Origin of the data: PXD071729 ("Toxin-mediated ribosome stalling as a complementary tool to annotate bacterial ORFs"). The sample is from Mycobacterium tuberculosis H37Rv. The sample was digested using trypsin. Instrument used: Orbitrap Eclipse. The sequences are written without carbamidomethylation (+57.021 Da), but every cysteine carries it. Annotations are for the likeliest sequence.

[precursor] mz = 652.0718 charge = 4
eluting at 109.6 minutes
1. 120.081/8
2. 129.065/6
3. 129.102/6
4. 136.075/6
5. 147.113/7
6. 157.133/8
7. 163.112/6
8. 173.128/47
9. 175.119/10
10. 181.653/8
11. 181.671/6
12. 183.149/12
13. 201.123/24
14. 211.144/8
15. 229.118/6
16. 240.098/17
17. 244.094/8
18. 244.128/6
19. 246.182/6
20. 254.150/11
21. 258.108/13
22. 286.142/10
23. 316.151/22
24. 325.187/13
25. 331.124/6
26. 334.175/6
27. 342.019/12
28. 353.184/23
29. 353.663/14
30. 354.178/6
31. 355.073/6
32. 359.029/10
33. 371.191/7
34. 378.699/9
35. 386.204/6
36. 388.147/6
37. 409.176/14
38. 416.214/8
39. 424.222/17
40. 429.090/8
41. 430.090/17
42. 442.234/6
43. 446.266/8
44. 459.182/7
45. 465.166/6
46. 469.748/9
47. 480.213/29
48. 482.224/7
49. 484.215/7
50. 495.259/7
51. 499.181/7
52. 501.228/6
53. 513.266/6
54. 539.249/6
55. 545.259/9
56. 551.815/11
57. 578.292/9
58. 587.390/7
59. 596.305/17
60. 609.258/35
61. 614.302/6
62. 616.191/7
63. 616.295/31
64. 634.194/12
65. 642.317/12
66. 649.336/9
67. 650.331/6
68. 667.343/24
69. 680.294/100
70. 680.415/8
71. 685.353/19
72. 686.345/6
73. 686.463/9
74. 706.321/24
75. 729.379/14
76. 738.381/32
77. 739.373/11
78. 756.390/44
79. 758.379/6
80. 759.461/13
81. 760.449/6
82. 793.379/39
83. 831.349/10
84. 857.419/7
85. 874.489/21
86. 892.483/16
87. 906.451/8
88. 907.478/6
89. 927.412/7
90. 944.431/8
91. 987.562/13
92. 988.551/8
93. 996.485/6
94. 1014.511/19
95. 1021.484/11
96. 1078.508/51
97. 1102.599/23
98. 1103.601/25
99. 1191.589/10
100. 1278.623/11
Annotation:
- 129.065: AG internal
- 129.102: y1-H2O
- 147.113: y1
- 173.128: IS-CO internal
- 201.123: IS internal
- 229.118: DL internal
- 240.098: b2-H2O
- 244.094: DQ internal
- 244.128: y2-H2O
- 258.108: b2
- 286.142: IGD internal
- 331.124: DQS internal
- 353.184: b3-H2O
- 371.191: b3
- 386.204: QSIG internal
- 388.147: GDQS internal
- 409.176: y3
- 416.214: y4-CH4SO
- 424.222: b4-H2O
- 442.234: b4
- 480.213: y4
- 495.259: b5-H2O
- 513.266: b5
- 545.259: y5-CH4SO
- 596.305: y11²⁺
- 609.258: y5
- 616.295: y6-CH4SO
- 667.343: b7-H2O
- 680.294: y6
- 685.353: b7
- 729.379: y7-CH4SO
- 738.381: b8-H2O
- 739.373: b8-NH3
- 756.390: b8
- 793.379: y7
- 906.451: y8
- 996.485: y20²⁺
- 1014.511: y10-CH4SO
- 1021.484: y9
- 1078.508: y10
- 1191.589: y11
- 1278.623: y12
Leading candidate: EQIAATAAISAGDQSIGDLIAEAM(ox)DK
Confidence: firm
Modified residues: oxidation on M24
Monoisotopic mass: 2604.2589 Da
Matched intensity: 58%
Backbone bonds with an ion: 18 of 25
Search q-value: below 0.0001
Observed mass: 2604.258 Da